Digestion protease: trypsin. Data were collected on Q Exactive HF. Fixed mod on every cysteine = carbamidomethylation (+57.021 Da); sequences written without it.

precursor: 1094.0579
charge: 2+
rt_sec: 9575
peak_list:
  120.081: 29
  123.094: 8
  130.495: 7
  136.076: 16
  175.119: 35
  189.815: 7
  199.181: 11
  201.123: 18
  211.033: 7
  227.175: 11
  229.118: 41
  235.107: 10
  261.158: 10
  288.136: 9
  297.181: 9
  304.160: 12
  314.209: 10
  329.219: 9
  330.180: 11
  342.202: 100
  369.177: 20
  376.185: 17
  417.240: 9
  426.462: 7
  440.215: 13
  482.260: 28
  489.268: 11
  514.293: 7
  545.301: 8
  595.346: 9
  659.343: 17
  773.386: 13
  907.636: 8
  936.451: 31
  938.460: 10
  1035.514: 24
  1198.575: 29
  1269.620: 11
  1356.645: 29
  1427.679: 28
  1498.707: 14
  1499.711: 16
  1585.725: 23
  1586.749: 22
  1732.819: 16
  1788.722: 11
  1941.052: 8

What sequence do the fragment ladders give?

The uncharged mass of the precursor at m/z 1094.0579 (2+) is 2186.101 Da.

y ladder as read from the C-terminus, with water plus a proton (19.018) as the base:
y1 175.119: +156.101 = R
y2 304.160: +129.041 = E
y3 417.240: +113.080 = L/I
y4 545.301: +128.061 = Q
y5 659.343: +114.042 = N
y6 773.386: +114.043 = N
y7 936.451: +163.065 = Y
y8 1035.514: +99.063 = V
y9 1198.575: +163.061 = Y
y10 1269.620: +71.045 = A
y11 1356.645: +87.025 = S
y12 1427.679: +71.034 = A
y13 1498.707: +71.028 = A
y14 1585.725: +87.018 = S
What remains between the final y ion and the whole peptide (MH+)? 601.38 = an unassigned stretch

For the b series, read from the N-terminus and start from a proton (1.007):
b2 229.118: +228.111 = a mass that would fit D + L/I, or E + V, or M + P
b3 342.202: +113.084 = L/I

Joining the ladders at b 342.202 and y 1585.725: 260.19 = an unassigned stretch

That gives [228.111 Da]L[260.19 Da]SAASAYVYNNQLER; these steps do not settle the rest. L stands for leucine or isoleucine, which have the same mass.

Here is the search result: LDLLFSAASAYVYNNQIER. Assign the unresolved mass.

LD accounts for the 228.111 gap (calc. 228.111).
LF accounts for the 260.19 gap (calc. 260.152).
Peptide mass: 2186.101 Da (calculated).

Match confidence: confident, 99%
Annotation: y1 at 175.119; y2 at 304.160; y3 at 417.240; y4 at 545.301; y5 at 659.343; y6 at 773.386; y7 at 936.451; y8 at 1035.514; y9 at 1198.575; y10 at 1269.620; y11 at 1356.645; y12 at 1427.679; y13 at 1498.707; y14 at 1585.725; y15 at 1732.819; b2 at 229.118; b3 at 342.202; a2 at 201.123; a3 at 314.209; int(LL-CO) at 199.181; int(LL) at 227.175; int(FS) at 235.107; int(LF) at 261.158; int(DLLF) at 489.268; immonium F at 120.081; immonium Y at 136.076; y13 isotope at 1499.711